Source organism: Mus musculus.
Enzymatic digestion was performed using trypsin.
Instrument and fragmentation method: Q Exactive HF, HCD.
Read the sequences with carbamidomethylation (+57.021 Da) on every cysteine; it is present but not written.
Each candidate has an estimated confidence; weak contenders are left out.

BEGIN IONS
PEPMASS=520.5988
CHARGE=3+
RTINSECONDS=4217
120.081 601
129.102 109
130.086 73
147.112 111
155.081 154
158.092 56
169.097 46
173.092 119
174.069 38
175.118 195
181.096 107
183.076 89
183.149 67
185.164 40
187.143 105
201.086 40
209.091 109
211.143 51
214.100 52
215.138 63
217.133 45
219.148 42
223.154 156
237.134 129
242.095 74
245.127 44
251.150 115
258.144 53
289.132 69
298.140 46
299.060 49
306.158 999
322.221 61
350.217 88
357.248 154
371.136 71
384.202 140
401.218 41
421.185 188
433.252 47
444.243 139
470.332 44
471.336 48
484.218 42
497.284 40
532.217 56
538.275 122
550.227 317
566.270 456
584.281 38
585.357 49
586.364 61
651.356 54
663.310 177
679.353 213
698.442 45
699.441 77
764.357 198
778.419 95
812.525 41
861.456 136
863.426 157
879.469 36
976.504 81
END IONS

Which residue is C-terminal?
Arginine [R].

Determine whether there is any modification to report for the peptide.
No, none to report.

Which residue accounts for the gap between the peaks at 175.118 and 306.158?
The two peaks differ by 131.040; this matches methionine (M), residue mass 131.040.

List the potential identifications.
EAFVHIVTLEDMR (0.99)

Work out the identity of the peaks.
175.12 -> y1 | 306.16 -> y2 | 421.19 -> y3 | 550.23 -> y4 | 663.31 -> y5 | 764.36 -> y6 | 863.43 -> y7 | 976.50 -> y8 | 201.09 -> b2 | 584.28 -> b5 | 158.09 -> y1-NH3 | 289.13 -> y2-NH3 | 532.22 -> y4-H2O | 183.08 -> b2-H2O | 566.27 -> b5-H2O | 679.35 -> b6-H2O | 778.42 -> b7-H2O | 879.47 -> b8-H2O | 173.09 -> a2 | 187.14 -> internal TL-CO | 215.14 -> internal TL | 223.15 -> internal HI-CO | 237.13 -> internal VH | 251.15 -> internal HI | 350.22 -> internal VHI | 384.20 -> internal FVH | 497.28 -> internal FVHI | 120.08 -> imm. F

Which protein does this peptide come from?
RNA-binding protein 12 (Rbm12, Q8R4X3), residues 613 to 625 (other genes whose proteins hold it: 2).

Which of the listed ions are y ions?
y1, y2, y3, y4, y5, y6, y7 and y8.

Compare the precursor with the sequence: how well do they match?
Expected m/z 520.6011; deviation -4.3 ppm.

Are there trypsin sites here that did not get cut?
Missed sites: 0.